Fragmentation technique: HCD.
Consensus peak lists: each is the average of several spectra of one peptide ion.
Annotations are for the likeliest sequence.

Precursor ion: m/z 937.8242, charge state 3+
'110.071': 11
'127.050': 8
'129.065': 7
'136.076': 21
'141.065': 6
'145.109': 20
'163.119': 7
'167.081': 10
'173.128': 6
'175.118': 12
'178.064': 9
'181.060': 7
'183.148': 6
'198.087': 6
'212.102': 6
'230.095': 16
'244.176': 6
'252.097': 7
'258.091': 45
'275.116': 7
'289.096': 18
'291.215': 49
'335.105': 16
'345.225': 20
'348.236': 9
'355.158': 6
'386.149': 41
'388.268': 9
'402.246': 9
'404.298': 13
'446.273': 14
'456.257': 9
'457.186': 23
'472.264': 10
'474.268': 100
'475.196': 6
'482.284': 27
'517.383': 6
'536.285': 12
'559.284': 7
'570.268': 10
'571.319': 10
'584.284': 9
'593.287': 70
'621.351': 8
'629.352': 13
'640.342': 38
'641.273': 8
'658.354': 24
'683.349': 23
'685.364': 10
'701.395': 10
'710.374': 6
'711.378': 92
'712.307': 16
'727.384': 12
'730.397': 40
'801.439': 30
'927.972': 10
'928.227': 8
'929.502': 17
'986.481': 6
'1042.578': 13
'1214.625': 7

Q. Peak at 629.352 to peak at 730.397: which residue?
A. Difference 101.045, in line with threonine (T) (residue mass 101.048).

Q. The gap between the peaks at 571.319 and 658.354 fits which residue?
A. A residue mass of 87.032, that of serine (S), matches the observed gap of 87.035.

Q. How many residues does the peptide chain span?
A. Its length is 25 residues.

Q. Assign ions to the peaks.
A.
110.071 imm(H)
145.109 cleaved tag
175.118 y1
230.095 internal PC[+57.0215]-CO
244.176 b1
258.091 internal PC[+57.0215]
289.096 internal C[+57.0215]Q
345.225 b2
386.149 internal PC[+57.0215]Q
446.273 a3
456.257 b3-H2O
457.186 internal APC[+57.0215]Q
474.268 b3
482.284 y4
570.268 internal PC[+57.0215]QAL
571.319 b4
629.352 y5
640.342 b5-H2O
641.273 internal PSAPC[+57.0215]Q
658.354 b5
711.378 b6-H2O
730.397 y6
801.439 y7
929.502 y8
986.481 b8
1042.578 y9
1214.625 y11

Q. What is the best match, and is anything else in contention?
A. [+144.1021]-VTEPSAPC[+57.0215]QALVSIGDLQATFHGIR
Estimated probability: 99%
Lower-ranked matches: none

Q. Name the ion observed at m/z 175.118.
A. The signal at m/z 175.118 is annotated y1: the last residue (R), charge 1+.

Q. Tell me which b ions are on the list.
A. b1, b2, b3, b4, b5 and b8.

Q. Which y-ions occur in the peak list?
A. y1, y4, y5, y6, y7, y8, y9 and y11.